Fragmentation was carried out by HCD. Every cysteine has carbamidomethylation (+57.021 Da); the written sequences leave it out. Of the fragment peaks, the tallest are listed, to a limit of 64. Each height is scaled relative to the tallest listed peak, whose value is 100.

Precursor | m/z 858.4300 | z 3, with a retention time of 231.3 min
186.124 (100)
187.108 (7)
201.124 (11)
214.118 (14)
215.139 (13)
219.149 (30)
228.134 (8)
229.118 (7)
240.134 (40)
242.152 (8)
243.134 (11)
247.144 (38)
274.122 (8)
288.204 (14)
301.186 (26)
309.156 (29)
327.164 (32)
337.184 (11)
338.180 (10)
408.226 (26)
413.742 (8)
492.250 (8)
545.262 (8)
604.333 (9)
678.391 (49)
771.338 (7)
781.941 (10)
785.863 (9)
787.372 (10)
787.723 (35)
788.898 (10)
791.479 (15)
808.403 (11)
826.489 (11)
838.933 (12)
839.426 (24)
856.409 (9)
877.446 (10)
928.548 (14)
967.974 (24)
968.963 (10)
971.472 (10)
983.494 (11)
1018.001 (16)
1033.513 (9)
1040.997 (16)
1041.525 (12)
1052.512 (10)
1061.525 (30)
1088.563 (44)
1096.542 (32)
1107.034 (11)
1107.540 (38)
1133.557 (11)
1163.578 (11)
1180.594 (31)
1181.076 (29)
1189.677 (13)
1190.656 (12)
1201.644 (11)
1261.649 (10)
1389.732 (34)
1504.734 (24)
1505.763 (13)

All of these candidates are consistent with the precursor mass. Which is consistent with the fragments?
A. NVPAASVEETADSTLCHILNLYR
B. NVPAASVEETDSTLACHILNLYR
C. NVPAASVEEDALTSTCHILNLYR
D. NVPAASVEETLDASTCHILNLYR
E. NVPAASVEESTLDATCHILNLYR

Option A. Matched b and y ions: 13 for A, 10 for B, 10 for C, 10 for D and 10 for E.

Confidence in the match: high, 99%
Matched peaks: 338.180 [y2] | 678.391 [y5] | 791.479 [y6] | 928.548 [y7] | 1088.563 [y8] | 1201.644 [y9] | 1389.732 [y11] | 1504.734 [y12] | 838.933 [y14^2] | 967.974 [y16^2] | 1096.542 [y19^2] | 1180.594 [y21^2] | 214.118 [b2] | 1052.512 [y18-17^2] | 186.124 [a2] | 240.134 [int. PAA] | 327.164 [int. PAAS]